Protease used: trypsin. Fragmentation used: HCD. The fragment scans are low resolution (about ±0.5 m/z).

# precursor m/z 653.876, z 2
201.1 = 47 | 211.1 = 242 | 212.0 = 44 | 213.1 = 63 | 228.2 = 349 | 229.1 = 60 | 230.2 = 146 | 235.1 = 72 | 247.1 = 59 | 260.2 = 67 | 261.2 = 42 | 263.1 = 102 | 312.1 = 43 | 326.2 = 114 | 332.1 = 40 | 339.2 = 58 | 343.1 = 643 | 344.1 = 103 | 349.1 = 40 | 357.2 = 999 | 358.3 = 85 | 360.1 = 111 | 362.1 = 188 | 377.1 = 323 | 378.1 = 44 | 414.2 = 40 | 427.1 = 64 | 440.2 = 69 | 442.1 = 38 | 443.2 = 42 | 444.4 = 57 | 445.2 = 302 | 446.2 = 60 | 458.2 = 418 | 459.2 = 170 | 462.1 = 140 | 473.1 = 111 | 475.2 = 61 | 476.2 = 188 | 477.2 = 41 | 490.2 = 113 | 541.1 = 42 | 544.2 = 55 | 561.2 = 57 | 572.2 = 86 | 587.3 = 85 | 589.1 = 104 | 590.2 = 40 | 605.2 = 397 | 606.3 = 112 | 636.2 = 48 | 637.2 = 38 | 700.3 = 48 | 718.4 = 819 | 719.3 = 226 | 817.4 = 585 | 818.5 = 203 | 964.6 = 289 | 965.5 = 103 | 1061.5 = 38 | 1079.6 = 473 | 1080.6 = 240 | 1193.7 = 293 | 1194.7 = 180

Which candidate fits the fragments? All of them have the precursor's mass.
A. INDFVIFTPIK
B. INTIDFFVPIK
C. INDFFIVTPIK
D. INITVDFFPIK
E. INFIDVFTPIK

A (INDFVIFTPIK).

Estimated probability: 99%
Annotated peaks: 211.1 [b2-NH3+]; 228.2 [b2+]; 260.2 [y2+]; 326.2 [b3-NH3+]; 339.2 [y3-H2O+]; 343.1 [b3+]; 357.2 [y3+]; 358.3 [y3+ isotope]; 440.2 [y4-H2O+]; 458.2 [y4+]; 459.2 [y4+ isotope]; 462.1 [a4+]; 473.1 [b4-NH3+]; 490.2 [b4+]; 561.2 [a5+]; 572.2 [b5-NH3+]; 587.3 [y5-H2O+]; 589.1 [b5+]; 590.2 [b5+ isotope]; 605.2 [y5+]; 606.3 [y5+ isotope]; 700.3 [y6-H2O+]; 718.4 [y6+]; 719.3 [y6+ isotope]; 817.4 [y7+]; 818.5 [y7+ isotope]; 964.6 [y8+]; 965.5 [y8+ isotope]; 1061.5 [y9-H2O+]; 1079.6 [y9+]; 1080.6 [y9+ isotope]; 1193.7 [y10+]; 1194.7 [y10+ isotope]